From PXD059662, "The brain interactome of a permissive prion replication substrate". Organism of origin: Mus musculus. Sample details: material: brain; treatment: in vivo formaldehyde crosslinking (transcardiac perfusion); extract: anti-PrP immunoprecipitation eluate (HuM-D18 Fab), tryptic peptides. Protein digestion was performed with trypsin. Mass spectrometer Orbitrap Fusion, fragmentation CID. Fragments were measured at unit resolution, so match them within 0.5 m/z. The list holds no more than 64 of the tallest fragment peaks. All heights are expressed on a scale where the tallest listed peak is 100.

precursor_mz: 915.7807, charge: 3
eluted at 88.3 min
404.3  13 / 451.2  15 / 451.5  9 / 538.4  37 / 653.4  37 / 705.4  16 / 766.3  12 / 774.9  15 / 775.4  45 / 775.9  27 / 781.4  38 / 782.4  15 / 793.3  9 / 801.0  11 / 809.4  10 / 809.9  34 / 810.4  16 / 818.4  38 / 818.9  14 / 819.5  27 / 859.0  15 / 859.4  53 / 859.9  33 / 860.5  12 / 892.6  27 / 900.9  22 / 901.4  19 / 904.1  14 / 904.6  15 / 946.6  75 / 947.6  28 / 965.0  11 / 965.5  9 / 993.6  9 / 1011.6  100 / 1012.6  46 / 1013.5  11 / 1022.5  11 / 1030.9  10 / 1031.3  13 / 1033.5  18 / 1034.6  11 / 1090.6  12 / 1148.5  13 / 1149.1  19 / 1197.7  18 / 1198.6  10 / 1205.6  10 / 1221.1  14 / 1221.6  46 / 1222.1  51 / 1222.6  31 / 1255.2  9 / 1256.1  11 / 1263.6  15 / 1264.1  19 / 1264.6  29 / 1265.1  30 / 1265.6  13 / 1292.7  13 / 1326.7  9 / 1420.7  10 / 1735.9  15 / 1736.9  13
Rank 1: [+304.2054]-VDN[+0.9840]ALQSGNSQESVTEQDSK[+304.2054]
Confidence: likely
Close rivals: [+304.2054]-VDNALQ[+0.9840]SGNSQESVTEQDSK[+304.2054] [long shot]
Positional isomers that this scan does not fully resolve.
Observed mass: 2744.320 Da
Peak annotations under the best match: 451.2 -> y1, 538.4 -> y2, 653.4 -> y3, 781.4 -> y4, 1011.6 -> y6, 1197.7 -> y8, 1326.7 -> y9, 404.3 -> b1, 705.4 -> b4, 946.6 -> b6, 1033.5 -> b7, 1090.6 -> b8, 774.9 -> b12(2+), 818.9 -> b13(2+), 1148.5 -> b19(2+), 993.6 -> y6-H2O, 809.4 -> b13-H2O(2+), 859.0 -> b14-H2O(2+), 782.4 -> y4+i, 947.6 -> b6+i, 1012.6 -> y6+i, 1034.6 -> b7+i, 1198.6 -> y8+i